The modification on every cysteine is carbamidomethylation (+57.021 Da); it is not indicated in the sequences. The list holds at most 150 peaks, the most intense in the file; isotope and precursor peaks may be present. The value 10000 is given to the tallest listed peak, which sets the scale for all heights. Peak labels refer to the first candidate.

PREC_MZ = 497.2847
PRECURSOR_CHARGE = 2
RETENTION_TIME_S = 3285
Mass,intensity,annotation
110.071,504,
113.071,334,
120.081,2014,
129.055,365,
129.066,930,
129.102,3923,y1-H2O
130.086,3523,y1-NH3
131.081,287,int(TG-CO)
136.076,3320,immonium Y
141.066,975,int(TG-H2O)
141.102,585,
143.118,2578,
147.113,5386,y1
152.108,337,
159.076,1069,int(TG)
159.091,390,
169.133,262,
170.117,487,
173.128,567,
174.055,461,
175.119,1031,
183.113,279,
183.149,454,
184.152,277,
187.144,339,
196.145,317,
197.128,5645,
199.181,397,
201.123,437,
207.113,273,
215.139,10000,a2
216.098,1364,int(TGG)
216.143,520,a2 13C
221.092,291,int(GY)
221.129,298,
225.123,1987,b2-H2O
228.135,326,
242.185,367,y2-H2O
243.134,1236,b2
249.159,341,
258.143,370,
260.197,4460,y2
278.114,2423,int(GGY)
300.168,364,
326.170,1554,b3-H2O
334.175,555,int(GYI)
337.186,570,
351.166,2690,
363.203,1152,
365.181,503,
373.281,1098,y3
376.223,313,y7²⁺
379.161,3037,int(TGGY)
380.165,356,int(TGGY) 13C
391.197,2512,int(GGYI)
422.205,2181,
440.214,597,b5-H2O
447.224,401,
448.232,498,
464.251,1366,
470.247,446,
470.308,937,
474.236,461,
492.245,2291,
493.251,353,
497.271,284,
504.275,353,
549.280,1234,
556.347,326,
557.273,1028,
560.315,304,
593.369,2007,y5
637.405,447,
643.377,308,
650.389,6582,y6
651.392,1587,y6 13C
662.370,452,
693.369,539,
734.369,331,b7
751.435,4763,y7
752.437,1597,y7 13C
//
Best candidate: ELTGGYIIK
Conf.: high, 99%
Elemental formula: C46H76N10O14
Calculated mass: 992.5542 Da
Order not fixed by the main ion series: E1-L2, G5-Y6

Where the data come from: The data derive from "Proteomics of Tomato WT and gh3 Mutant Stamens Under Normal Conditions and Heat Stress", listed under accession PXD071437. This sample is of Solanum lycopersicum origin. Sample details: strain: Micro-Tom; material: stamens from 10 mm floral buds. For digestion, trypsin was used. Spectra were acquired on Q Exactive.